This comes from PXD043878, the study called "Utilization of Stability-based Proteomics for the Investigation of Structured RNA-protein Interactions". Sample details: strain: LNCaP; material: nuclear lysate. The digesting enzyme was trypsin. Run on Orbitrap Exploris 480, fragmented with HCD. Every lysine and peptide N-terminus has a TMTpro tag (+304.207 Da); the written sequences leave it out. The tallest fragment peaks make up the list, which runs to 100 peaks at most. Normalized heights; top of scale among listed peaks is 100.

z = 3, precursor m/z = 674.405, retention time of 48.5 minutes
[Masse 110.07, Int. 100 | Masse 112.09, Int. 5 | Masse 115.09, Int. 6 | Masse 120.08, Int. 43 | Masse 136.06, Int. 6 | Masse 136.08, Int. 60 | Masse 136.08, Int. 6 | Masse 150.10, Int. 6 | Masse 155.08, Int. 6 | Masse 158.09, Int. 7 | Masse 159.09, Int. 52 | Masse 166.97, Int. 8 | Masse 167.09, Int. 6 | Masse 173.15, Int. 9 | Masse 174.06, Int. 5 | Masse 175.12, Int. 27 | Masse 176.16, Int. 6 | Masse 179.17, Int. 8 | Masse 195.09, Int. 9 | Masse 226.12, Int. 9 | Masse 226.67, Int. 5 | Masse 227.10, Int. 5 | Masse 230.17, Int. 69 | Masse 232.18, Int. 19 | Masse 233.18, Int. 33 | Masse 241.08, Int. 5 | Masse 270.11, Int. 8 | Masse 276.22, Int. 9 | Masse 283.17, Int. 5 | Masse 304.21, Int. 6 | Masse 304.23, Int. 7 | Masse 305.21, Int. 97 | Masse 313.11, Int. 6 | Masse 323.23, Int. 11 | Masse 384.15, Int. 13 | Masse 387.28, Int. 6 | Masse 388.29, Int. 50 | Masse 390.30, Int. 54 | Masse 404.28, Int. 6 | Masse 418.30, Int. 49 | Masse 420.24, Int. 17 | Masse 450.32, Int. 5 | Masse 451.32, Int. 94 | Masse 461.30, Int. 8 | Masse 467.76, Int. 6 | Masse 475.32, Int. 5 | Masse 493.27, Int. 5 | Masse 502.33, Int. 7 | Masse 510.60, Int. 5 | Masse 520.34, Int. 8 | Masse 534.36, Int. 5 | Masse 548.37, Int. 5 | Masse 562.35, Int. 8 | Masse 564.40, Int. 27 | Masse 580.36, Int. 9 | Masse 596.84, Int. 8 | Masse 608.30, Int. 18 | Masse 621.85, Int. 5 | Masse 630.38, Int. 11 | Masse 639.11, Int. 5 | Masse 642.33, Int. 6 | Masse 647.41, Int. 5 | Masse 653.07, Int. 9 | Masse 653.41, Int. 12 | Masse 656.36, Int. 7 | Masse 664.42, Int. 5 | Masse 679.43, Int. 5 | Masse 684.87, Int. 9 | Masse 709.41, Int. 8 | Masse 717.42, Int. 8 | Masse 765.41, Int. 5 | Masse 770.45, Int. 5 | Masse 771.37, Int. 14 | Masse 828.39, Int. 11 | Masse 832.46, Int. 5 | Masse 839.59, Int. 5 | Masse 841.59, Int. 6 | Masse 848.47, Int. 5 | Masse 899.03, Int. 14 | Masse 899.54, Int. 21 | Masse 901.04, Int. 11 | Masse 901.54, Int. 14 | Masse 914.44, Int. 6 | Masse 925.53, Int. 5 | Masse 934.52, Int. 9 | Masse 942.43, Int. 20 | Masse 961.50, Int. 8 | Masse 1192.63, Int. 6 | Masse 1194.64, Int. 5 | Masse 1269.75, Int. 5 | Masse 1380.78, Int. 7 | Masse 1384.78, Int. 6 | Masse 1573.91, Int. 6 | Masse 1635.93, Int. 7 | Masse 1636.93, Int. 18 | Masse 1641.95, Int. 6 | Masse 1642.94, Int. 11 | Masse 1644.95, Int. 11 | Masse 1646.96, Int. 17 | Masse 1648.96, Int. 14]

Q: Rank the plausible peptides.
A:
* IM(+15.99)EAMEKLK, probability 0.98

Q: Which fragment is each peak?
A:
intact tag	305.21
y1	451.32
a1	390.30
b1	418.30
y2	564.40
precursor-CH4SO+++ 13C	653.41
b3-CH4SO	630.38
precursor-CH4SO+++	653.07
b6-CH4SO	961.50
y6++	664.42
b5-CH4SO	832.46
b4	765.41